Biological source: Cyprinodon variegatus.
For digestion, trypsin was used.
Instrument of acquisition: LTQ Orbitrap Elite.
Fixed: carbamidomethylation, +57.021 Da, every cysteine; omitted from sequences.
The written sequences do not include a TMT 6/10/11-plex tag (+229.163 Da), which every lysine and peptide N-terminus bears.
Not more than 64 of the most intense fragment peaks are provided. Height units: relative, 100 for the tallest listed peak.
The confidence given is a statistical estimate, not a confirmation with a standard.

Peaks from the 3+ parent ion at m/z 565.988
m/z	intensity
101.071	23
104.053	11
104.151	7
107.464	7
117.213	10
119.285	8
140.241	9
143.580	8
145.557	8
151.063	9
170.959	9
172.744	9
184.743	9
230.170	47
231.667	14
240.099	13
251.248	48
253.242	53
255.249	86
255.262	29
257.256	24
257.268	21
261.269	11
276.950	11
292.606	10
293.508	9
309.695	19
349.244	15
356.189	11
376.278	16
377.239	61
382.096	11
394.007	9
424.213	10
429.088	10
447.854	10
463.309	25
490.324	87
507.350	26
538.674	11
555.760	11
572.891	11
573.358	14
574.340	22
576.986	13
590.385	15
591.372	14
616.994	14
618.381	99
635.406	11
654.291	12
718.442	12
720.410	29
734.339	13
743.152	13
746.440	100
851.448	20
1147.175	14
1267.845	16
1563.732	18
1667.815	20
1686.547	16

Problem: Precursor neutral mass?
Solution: Applying (m/z − 1.00728) × 3 yields 1694.942 Da.

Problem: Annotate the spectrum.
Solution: 101.071 = Q immonium; 104.053 = M immonium; 230.170 = cleaved tag; 349.244 = a1; 376.278 = y1; 377.239 = b1; 463.309 = y2; 490.324 = b2; 573.358 = y3-18; 574.340 = y3-17; 590.385 = a3; 591.372 = y3; 618.381 = b3; 718.442 = a4; 720.410 = y4; 746.440 = b4; 851.448 = y5

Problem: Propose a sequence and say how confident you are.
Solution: FLQQVMEQSK
Match confidence: high

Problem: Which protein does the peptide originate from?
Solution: Antifreeze protein type IV (A0A3Q2EI03), residues 139 to 148.

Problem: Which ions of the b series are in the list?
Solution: b1, b2, b3 and b4.